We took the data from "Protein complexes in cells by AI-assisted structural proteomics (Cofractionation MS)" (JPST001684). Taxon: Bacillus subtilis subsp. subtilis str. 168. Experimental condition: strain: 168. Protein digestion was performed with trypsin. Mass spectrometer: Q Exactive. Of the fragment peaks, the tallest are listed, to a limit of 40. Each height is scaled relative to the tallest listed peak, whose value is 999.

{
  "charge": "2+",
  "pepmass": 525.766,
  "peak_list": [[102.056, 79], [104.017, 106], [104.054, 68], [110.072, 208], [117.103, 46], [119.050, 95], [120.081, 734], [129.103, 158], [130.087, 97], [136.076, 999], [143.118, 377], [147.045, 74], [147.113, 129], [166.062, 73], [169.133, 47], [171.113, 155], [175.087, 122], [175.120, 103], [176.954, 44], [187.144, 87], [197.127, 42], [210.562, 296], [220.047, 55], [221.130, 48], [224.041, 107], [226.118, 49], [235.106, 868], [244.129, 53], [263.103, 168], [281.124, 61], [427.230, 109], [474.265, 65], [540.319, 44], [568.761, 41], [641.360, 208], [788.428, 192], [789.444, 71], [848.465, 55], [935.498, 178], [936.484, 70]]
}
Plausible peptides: {"DFFTLHE[Methyl]K": "90%"}
Modifications: methylation on E7
Theoretical neutral mass: 1049.5182 Da
Intensity explained: 48%
Bonds covered: 6 of 7
Source protein: General stress protein 20U (dps, P80879)
Position in protein: 34-41
Protein's organism: Bacillus subtilis
Observed mass: 1049.517 Da
Order not fixed by the main ion series: H6-E7
Peaks accounted for: 110.072 [H immonium], 120.081 [F immonium], 129.103 [y1-H2O], 130.087 [y1-NH3], 147.113 [y1], 235.106 [a2], 263.103 [b2], 281.124 [internal HE[Methyl]], 427.230 [y3], 540.319 [y4], 641.360 [y5], 788.428 [y6], 935.498 [y7]